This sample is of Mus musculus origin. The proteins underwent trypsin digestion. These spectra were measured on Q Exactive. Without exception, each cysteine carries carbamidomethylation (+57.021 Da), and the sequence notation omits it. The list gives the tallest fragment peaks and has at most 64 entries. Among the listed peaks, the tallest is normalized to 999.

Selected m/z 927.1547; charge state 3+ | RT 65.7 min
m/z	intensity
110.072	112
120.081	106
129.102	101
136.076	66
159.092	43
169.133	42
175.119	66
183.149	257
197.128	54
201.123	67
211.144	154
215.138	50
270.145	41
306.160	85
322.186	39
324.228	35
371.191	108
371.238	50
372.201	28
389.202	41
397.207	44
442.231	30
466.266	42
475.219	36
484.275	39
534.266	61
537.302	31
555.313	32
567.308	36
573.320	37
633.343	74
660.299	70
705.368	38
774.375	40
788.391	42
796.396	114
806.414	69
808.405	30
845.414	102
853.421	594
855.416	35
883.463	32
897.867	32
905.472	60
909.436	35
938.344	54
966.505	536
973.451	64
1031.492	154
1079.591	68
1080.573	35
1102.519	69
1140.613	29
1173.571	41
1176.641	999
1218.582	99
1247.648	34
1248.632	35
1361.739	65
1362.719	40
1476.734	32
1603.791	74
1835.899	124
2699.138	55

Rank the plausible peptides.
{"SSITLAWGKPVYDGGAPIIGYVVEMR": "98%"}

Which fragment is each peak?
136.076: Y immonium, 159.092: W immonium, 169.133: int(PV-28), 175.119: y1, 183.149: int(PI-28), 197.128: int(PV), 201.123: int(SI), 211.144: int(PI), 215.138: int(IT), 270.145: b3-18, 306.160: y2, 324.228: int(PII), 371.191: b4-18, 372.201: int(WGK), 389.202: b4, 475.219: int(PVYD), 484.275: b5-18, 534.266: y4, 555.313: b6-18, 573.320: b6, 633.343: y5, 796.396: y6, 853.421: y7, 966.505: y8, 1079.591: y9, 1176.641: y10, 1361.739: y13, 1476.734: y14, 1603.791: b16

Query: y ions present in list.
y1, y2, y4, y5, y6, y7, y8, y9, y10, y13 and y14.

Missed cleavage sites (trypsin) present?
Missed cleavages: none.